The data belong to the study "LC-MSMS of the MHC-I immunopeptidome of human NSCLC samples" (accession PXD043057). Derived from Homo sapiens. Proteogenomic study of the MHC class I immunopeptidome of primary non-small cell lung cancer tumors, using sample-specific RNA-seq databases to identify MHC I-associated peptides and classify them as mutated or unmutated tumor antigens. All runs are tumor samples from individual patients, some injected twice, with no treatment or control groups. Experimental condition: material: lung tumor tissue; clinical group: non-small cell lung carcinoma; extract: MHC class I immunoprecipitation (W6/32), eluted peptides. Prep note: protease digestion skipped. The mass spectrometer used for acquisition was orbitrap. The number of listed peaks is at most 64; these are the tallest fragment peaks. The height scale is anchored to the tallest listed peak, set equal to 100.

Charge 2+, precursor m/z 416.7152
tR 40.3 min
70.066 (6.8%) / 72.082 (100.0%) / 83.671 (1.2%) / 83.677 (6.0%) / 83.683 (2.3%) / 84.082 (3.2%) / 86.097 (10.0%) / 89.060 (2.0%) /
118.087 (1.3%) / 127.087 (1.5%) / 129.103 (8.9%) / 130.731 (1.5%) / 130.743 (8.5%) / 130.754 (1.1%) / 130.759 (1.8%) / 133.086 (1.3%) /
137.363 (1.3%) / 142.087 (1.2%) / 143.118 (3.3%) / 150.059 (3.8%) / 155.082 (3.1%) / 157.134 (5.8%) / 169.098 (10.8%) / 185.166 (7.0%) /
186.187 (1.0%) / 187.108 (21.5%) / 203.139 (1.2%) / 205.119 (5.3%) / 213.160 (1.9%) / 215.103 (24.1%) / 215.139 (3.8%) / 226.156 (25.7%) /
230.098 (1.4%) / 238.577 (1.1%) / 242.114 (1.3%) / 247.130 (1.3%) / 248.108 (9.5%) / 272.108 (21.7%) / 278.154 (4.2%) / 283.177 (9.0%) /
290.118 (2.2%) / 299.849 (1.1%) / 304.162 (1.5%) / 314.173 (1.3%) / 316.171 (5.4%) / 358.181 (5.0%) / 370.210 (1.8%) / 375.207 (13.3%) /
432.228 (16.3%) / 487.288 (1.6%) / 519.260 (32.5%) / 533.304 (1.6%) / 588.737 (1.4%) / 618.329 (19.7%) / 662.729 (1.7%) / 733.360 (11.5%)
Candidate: VDVSGPKM
Certainty: 0.99
Alternatives: none found
PTMs: none
Error: -0.2 ppm
Protein match: Neuroblast differentiation-associated protein AHNAK (AHNAK, Q09666)
Protein's organism: Homo sapiens
Order not fixed by the main ion series: none
Fragment annotation: 72.082 is imm. V; 519.260 is y5; 226.156 is PK internal; 215.103 is b2; 187.108 is a2; 618.329 is y6; 432.228 is y4; 375.207 is y3; 733.360 is y7; 283.177 is GPK internal; 70.066 is imm. P; 358.181 is y3-NH3; 278.154 is y2; 150.059 is y1; 84.082 is imm. K-NH3; 155.082 is GP internal; 370.210 is SGPK internal; 127.087 is GP-CO internal; 242.114 is SGP internal; 314.173 is b3